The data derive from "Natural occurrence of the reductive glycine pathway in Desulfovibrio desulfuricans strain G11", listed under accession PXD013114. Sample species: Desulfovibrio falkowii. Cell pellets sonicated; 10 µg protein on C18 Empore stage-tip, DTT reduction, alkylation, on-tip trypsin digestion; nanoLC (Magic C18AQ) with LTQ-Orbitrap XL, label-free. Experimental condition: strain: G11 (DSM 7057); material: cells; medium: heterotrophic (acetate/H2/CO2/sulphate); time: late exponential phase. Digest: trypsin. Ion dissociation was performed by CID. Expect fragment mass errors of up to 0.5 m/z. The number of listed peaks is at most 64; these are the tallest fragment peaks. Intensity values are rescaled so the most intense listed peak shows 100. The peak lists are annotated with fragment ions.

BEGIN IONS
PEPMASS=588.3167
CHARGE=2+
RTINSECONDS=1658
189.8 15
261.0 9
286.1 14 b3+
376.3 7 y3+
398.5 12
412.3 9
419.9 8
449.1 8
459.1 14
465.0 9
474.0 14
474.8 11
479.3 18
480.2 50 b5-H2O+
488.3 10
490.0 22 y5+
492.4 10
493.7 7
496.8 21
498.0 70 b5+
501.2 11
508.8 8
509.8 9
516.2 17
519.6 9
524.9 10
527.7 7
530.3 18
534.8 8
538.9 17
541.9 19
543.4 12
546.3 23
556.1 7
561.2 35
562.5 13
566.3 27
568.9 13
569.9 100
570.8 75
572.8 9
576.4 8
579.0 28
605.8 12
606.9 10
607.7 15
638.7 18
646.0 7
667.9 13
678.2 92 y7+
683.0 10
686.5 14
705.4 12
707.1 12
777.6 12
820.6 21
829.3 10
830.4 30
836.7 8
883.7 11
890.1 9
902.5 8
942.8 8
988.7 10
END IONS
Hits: {"GVELVSTGGTQK": 0.95}
Modifications: none; Elemental formula: C49H86N14O19; Calculated mass: 1174.6194 Da; Mass error: -0.4 ppm; Matched intensity: 22%; Bond coverage: 4 of 11; Organism: Desulfovibrio falkowii; Neutral mass: 1174.619 Da; Stretches of unproven order: G1-E3, L4-V5, S6-T7, T10-K12